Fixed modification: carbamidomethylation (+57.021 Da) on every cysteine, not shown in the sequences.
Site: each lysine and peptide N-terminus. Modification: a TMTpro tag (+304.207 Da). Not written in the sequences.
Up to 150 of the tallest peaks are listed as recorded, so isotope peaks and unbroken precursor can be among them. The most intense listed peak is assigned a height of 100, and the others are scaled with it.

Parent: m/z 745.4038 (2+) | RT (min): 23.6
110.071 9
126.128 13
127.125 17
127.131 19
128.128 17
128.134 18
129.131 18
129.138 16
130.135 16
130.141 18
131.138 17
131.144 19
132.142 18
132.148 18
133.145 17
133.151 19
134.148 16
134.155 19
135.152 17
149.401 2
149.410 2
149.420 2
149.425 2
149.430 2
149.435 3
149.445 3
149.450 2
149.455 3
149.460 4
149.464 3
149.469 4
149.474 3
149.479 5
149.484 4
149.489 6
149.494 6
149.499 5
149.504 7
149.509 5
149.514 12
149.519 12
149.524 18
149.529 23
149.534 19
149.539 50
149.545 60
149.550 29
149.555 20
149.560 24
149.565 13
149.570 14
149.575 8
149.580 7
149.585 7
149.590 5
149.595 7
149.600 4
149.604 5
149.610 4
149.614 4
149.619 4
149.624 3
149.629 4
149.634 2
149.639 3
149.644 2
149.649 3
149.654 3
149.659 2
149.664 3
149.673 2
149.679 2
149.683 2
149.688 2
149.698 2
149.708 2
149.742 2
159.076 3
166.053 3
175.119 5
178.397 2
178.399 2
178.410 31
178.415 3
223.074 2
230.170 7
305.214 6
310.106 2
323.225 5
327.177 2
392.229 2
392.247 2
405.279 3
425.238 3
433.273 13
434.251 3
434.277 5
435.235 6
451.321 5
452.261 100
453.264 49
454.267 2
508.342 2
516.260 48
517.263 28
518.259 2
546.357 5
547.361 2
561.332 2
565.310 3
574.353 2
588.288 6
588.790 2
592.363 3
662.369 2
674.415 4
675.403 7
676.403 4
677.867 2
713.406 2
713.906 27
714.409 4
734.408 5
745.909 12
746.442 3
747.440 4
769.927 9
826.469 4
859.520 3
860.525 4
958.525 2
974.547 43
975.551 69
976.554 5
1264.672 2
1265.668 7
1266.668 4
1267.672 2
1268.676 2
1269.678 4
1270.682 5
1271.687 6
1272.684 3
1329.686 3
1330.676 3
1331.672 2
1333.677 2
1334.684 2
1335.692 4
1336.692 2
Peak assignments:
452.261: y4-64
453.264: y4-64 13C
516.260: y4
974.547: b6
517.263: y4 13C
134.155: reporter ion
133.151: reporter ion
131.144: reporter ion
127.131: reporter ion
128.134: reporter ion
129.131: reporter ion
130.141: reporter ion
132.148: reporter ion
132.142: reporter ion
131.138: reporter ion
133.145: reporter ion
128.128: reporter ion
135.152: reporter ion
127.125: reporter ion
129.138: reporter ion
134.148: reporter ion
130.135: reporter ion
433.273: b1
126.128: reporter ion
675.403: b3
305.214: tag ion
434.277: b1 13C
546.357: b2
175.119: y1
676.403: b3 13C
405.279: a1
859.520: b5
454.267: y4-64 13C2
713.406: precursor-64(2+)
547.361: b2 13C
Proposed peptides: {"QIEALDPPM[Oxidation]R": "90%"}
Modified residues: oxidation on M9 | Elemental formula: C58[13C]7H109N15[15N]2O20S | Mass error: -0.0 ppm | Matched intensity: 45% | Species: Homo sapiens | Neutral mass: 1488.793 Da | Residues the ladder does not order: A4-L5, P7-M9

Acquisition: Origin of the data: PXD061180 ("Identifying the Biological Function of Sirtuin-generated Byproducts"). Species of origin: Homo sapiens. Protein digestion was performed with trypsin. The fragmentation method was HCD, and the measurements were made on Orbitrap Fusion Lumos.